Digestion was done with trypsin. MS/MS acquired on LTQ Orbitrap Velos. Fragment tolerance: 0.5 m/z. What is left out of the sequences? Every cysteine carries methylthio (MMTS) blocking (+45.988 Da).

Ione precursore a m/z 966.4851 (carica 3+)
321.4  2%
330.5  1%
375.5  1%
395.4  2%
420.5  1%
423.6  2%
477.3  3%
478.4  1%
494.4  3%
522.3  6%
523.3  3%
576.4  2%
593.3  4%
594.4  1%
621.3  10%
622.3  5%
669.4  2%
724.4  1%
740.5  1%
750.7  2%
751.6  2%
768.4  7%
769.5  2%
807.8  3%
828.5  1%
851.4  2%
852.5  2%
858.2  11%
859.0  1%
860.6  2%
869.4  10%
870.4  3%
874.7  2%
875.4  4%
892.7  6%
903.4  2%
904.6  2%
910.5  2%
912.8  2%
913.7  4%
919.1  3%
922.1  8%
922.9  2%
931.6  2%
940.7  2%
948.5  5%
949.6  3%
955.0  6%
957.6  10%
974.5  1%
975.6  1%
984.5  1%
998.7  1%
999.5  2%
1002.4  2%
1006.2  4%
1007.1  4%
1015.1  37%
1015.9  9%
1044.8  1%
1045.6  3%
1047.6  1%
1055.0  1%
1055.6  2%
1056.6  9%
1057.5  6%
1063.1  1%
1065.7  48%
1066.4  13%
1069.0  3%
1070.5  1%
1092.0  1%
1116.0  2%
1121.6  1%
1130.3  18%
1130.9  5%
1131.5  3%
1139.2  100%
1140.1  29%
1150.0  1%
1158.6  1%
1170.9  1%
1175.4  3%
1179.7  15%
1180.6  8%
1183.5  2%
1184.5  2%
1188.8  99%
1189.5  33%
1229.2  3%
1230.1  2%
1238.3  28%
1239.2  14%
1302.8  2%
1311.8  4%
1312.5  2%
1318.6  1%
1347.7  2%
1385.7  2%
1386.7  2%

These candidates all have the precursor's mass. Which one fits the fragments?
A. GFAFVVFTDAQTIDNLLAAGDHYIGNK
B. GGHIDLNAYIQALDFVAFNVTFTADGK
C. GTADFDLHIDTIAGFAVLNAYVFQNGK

The answer is A.

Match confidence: 99%
Fragment annotation: y8 at 903.4, y10 at 1045.6, y16^2 at 858.2, y17^2 at 922.1, y18^2 at 957.6, y19^2 at 1015.1, y20^2 at 1065.7, y21^2 at 1139.2, y22^2 at 1188.8, y23^2 at 1238.3, y24^2 at 1311.8, b5 at 522.3, b6 at 621.3, b7 at 768.4, b8 at 869.4, b10 at 1055.6, y20-H2O^2 at 1056.6, y21-H2O^2 at 1130.3, y22-H2O^2 at 1179.7, b8-H2O at 851.4, a6 at 593.3, b6+i at 622.3, b7+i at 769.5